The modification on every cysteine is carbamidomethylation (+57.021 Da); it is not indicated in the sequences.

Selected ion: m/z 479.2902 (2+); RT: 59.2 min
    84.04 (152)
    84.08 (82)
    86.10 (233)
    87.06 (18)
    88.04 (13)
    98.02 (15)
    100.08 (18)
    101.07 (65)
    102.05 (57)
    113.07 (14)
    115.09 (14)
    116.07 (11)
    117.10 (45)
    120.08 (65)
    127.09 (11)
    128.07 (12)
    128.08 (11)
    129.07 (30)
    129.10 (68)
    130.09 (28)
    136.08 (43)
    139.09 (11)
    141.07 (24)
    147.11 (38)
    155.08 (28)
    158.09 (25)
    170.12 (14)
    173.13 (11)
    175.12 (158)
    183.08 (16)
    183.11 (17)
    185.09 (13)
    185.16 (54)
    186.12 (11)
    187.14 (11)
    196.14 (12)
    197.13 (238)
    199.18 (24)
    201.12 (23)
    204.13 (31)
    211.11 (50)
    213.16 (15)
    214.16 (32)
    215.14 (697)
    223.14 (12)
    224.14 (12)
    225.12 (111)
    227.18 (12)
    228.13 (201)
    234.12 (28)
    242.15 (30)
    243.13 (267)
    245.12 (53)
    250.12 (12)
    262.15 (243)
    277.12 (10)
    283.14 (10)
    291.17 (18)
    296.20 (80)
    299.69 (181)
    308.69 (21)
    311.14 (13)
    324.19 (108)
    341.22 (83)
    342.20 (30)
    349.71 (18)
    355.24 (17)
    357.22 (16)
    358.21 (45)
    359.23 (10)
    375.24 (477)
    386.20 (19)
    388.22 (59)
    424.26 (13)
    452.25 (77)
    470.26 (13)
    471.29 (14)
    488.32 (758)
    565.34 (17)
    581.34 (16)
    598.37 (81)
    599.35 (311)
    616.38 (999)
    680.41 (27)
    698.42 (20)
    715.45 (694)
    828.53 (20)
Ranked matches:
1) ELVQILSR [firm, 99%]
PTMs: none; Calculated mass: 956.5655 Da; Matched intensity: 82%; Cleavages seen: 7 of 7; Measured neutral mass: 956.566 Da; Order taken from the database: none
Matched peaks:
* 84.04 = imm E-H2O
* 86.10 = imm L/I
* 101.07 = imm Q
* 102.05 = a1
* 158.09 = y1-NH3
* 173.13 = internal LS-CO
* 175.12 = y1
* 183.11 = internal LS-H2O
* 185.16 = internal LV-CO
* 199.18 = internal IL-CO
* 201.12 = internal LS
* 213.16 = internal LV
* 214.16 = internal QI-CO
* 215.14 = a2
* 225.12 = b2-H2O
* 227.18 = internal IL
* 228.13 = internal VQ
* 242.15 = internal QI
* 243.13 = b2
* 245.12 = y2-NH3
* 262.15 = y2
* 299.69 = y5-H2O^2+
* 308.69 = y5^2+
* 324.19 = b3-H2O
* 341.22 = internal LVQ
* 342.20 = b3
* 349.71 = y6-NH3^2+
* 355.24 = internal QIL
* 357.22 = y3-H2O
* 375.24 = y3
* 452.25 = b4-H2O
* 470.26 = b4
* 471.29 = y4-NH3
* 488.32 = y4
* 565.34 = b5-H2O
* 598.37 = y5-H2O
* 599.35 = y5-NH3
* 616.38 = y5
* 698.42 = y6-NH3
* 715.45 = y6
* 828.53 = y7

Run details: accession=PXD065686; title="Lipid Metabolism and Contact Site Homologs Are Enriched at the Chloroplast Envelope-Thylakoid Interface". The origin of the sample is Lathyrus oleraceus. Experimental condition: material: chloroplast membrane fraction; extract: sucrose gradient membrane fraction, in-gel tryptic digest. The digestion used trypsin. What were the spectra measured on? Orbitrap Eclipse.